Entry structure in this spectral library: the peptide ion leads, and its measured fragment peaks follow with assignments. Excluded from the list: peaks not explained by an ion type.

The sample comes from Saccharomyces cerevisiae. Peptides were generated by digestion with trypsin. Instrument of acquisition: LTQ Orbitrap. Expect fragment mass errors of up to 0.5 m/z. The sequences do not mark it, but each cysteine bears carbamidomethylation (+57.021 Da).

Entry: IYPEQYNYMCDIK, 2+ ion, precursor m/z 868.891
535.3 1 y4
731.1 100 y11^2+
794.4 1 b6
812.7 3 y12^2+
943.4 3 y7
1106.4 2 y8
1477.6 1 b11
1590.7 2 b12
1591.8 1 b12 isotope
Estimated probability: 99%

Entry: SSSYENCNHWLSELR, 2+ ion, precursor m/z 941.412
288.4 27 y2
617.4 78 y5
664.8 39 y10^2+
720.5 28 y11-H2O^2+
803.5 100 y6
811.0 34 y12^2+
854.6 55 y13^2+ or b14^2+
922.6 85 y7-H2O
932.4 47 p-H2O^2+
1054.7 59 y8
1079.3 54 b9
1214.6 39 y9
1265.4 48 b10
1328.7 80 y10
1361.6 23 b11-NH3
1378.6 76 b11
1577.7 26 b13-NH3
1594.6 55 b13
Estimated probability: 99%